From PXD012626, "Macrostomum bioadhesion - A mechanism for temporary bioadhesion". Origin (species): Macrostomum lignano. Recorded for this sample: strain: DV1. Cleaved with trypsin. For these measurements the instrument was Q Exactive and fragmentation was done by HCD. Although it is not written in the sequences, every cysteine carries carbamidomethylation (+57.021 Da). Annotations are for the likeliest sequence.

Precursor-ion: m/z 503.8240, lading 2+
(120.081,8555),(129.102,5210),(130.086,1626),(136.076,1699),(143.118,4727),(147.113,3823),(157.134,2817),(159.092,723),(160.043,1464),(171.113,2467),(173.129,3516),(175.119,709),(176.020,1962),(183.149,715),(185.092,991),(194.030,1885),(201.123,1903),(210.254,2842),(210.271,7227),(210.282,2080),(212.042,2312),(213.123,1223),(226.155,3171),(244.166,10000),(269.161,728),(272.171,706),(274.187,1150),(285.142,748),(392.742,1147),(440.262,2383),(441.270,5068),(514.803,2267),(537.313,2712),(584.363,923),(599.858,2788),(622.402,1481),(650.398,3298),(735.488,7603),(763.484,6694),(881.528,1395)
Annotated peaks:
mz,ion
147.11,y1 +K
244.17,y2 +P
213.12,b2 +[+42.0106]-AV
440.26,b4 +AR
537.31,b5 +P
269.16,b5^2+
650.40,b6 +L
763.48,b7 +L
129.10,y1-H2O
130.09,y1-NH3
226.16,y2-H2O
622.40,a6
735.49,a7
Top candidate: [+42.0106]-AVARPLLPK 0.99
Mods: acetylation on the N-terminus | Elemental formula: C47H83N13O11 | Precursor error: -0.1 ppm | Bonds covered: 6 of 8 | Order taken from the database: A1-V2, A3-R4